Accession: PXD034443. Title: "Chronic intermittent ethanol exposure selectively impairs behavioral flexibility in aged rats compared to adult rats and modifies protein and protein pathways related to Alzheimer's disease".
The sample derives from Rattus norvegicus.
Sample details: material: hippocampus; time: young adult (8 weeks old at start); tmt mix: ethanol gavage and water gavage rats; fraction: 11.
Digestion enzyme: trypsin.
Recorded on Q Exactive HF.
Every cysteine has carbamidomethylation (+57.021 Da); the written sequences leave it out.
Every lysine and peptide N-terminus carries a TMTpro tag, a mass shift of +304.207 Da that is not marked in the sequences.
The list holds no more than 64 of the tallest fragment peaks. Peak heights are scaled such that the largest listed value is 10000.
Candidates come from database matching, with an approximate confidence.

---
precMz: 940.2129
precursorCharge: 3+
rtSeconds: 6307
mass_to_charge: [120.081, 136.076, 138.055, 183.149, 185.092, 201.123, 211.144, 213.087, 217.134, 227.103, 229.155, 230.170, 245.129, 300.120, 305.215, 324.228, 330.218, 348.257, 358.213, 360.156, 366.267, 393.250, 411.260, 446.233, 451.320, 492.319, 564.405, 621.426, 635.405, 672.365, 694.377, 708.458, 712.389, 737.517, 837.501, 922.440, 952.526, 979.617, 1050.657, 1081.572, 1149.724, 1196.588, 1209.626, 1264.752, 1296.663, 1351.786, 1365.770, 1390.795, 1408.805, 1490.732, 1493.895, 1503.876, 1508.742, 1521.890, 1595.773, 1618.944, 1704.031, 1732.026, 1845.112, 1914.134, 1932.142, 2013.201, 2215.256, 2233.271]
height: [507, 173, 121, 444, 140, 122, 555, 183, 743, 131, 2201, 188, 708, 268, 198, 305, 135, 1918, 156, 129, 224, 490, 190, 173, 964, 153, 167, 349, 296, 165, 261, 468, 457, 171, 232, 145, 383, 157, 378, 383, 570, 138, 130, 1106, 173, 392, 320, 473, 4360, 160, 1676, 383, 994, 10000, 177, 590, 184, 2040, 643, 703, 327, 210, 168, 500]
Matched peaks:
229.155	y2 +PL
737.517	b1 +K
979.617	b4 +GGQ
1050.657	b5 +A
1149.724	b6 +V
1264.752	b7 +D
1351.786	b8 +S
1408.805	b9 +G
1521.890	b10 +I
1618.944	b11 +P
1732.026	b12 +L
1845.112	b13 +L
1932.142	b14 +S
2233.271	b17 +VSD
211.144	y2-H2O
324.228	y3-H2O
1390.795	b9-H2O
1503.876	b10-H2O
1914.134	b14-H2O
2013.201	b15-H2O
2215.256	b17-H2O
1493.895	a10
1704.031	a12
185.092	internal DP-CO
201.123	internal LS
213.087	internal DP
217.134	internal PF-CO
245.129	internal PF
300.120	internal SDP
358.213	internal PFI
360.156	internal DPF
411.260	internal PLLS
120.081	immonium F
305.215	cleaved tag
Leading candidate: KGGQAVDSGIPLLSVSDPFIPL (high)
Molecular formula: C117[13C]14H214N26[15N]4O37
Bonds covered: 14 of 21
Specificity: one end was not made by the enzyme